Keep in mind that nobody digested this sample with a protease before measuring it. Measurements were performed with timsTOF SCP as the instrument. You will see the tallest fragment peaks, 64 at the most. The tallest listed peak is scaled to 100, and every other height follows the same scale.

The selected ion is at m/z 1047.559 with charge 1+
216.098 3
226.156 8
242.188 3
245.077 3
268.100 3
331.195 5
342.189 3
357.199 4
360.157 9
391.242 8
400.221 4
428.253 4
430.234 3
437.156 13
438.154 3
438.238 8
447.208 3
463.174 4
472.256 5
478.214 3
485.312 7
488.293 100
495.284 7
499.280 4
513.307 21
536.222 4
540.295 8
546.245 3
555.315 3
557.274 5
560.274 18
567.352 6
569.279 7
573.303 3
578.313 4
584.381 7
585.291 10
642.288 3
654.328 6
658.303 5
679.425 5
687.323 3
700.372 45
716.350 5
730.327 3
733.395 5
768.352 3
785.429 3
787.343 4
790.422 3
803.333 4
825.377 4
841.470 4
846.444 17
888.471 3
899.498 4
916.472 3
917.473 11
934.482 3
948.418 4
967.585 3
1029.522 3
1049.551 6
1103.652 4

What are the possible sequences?
ISFPDPKML
Assignment confidence: 0.99

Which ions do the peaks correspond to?
internal PK	226.156
internal PKM	357.199
internal FPD	360.157
y3	391.242
internal PDPK	438.238
y4	488.293
b5	560.274
internal PDPKM	569.279
y6	700.372
b7	785.429
a8	888.471
b8	916.472
y8	934.482

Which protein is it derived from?
Threonine--tRNA ligase 1, cytoplasmic (TARS1, P26639), residues 300 to 308.